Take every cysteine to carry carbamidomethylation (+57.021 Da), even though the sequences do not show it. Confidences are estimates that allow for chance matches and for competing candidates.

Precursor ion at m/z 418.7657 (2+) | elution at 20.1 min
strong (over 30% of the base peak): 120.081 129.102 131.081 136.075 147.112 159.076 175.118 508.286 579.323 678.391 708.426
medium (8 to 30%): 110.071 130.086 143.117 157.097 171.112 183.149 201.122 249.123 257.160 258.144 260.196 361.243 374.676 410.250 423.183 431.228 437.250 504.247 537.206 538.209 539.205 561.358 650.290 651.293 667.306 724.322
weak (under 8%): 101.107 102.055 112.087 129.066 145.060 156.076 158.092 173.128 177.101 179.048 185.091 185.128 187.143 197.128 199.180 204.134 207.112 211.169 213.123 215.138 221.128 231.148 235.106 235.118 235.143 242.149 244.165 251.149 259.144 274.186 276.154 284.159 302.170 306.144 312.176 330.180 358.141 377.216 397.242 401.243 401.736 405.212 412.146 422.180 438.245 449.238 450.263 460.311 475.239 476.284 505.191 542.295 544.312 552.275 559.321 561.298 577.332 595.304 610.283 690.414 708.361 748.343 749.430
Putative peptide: KFTVTIK (prob. 99%)
Elemental formula: C40H69N9O10 | Intensity explained: 29% | Source protein: phosphoglucomutase (alpha-D-glucose-1,6-bisphosphate-dependent) (LOC116307973, A0A6P8J8R7) | Residues: 180-186
Marked peaks: 147.112: y1, 260.196: y2, 361.243: y3, 460.311: y4, 561.358: y5, 708.426: y6, 377.216: b3, 476.284: b4, 577.332: b5, 690.414: b6, 129.102: y1-H2O, 130.086: y1-NH3, 259.144: b2-NH3, 559.321: b5-H2O, 101.107: a1, 410.250: precursor-NH3++, 284.159: internal-TVT-H2O, 302.170: internal-TVT, 449.238: internal-FTVT, 120.081: imm F

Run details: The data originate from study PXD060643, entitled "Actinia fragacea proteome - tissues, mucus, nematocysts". The sample originates from Actinia fragacea. The peptides result from digestion with trypsin. Source instrument: Q Exactive HF.